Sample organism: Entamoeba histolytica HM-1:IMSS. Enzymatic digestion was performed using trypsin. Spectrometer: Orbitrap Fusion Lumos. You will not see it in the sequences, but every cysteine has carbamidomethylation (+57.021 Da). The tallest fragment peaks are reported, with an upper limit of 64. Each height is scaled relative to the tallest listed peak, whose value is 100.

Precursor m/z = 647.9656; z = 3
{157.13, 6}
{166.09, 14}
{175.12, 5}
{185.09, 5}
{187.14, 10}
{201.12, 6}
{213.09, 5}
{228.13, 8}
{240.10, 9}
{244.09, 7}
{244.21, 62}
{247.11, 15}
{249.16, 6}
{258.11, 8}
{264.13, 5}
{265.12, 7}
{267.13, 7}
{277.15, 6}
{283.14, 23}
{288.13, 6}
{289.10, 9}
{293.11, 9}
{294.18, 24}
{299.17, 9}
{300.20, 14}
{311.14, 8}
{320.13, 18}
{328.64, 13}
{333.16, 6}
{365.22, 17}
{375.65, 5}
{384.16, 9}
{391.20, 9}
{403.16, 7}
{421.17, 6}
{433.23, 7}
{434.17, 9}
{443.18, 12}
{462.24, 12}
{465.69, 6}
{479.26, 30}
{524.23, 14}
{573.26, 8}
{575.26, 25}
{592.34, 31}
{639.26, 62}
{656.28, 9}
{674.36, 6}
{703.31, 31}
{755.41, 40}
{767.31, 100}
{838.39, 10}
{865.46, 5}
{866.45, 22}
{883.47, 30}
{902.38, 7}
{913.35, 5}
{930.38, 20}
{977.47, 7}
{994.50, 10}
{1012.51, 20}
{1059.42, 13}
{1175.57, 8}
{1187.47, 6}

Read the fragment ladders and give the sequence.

A neutral mass of 1940.875 Da follows from the precursor at m/z 647.9656 with charge 3+.

With water plus a proton (19.018) as the starting point, the y ladder from the C-terminus reads:
y2 294.18: +275.16 = a gap that could be F + K
y3 365.22: +71.04 = A
y4 479.26: +114.04 = N
y5 592.34: +113.08 = L/I
y6 755.41: +163.07 = Y
y7 883.47: +128.06 = Q
y8 1012.51: +129.04 = E
y9 1175.57: +163.06 = Y
Remainder from the last y ion to MH+: 766.31 = a gap of unknown composition

b series (read from the N-terminus; start 1.007, a proton):
b? 524.23: +523.22 = a gap of unknown composition
b? 639.26: +115.03 = D
b? 767.31: +128.05 = Q
b? 930.38: +163.07 = Y
b? 1059.42: +129.04 = E
b? 1187.47: +128.05 = Q

Putting the steps together: <gap 523.22>DQYEQYLNA<gap 275.16>. This is not a full sequence. Read L as L or I.

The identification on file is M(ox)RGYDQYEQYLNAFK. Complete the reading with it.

The gap of 523.22 is M(ox)RGY, calculated 523.221.
The gap of 275.16 is FK, calculated 275.163.
Whole peptide: calculated 1940.873 Da, measured 1940.875.

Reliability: confident, 99%
Peak annotations: 228.13 internal LN, 240.10 internal EQ-H2O, 244.09 internal DQ, 258.11 internal EQ, 265.12 internal YE-CO, 277.15 y2-NH3, 293.11 internal YE, 294.18 y2, 299.17 internal LNA, 320.13 b5²⁺, 333.16 internal NAF, 365.22 y3, 375.65 b6-NH3²⁺, 384.16 b6²⁺, 391.20 internal YLN, 403.16 internal QYE-H2O, 421.17 internal QYE, 462.24 y4-NH3, 465.69 b7²⁺, 479.26 y4, 524.23 b4, 575.26 b5-CH4SO, 592.34 y5, 639.26 b5, 703.31 b6-CH4SO, 755.41 y6, 767.31 b6, 883.47 y7, 902.38 a7, 913.35 b7-NH3, 930.38 b7, 994.50 y8-H2O, 1012.51 y8, 1059.42 b8, 1175.57 y9, 1187.47 b9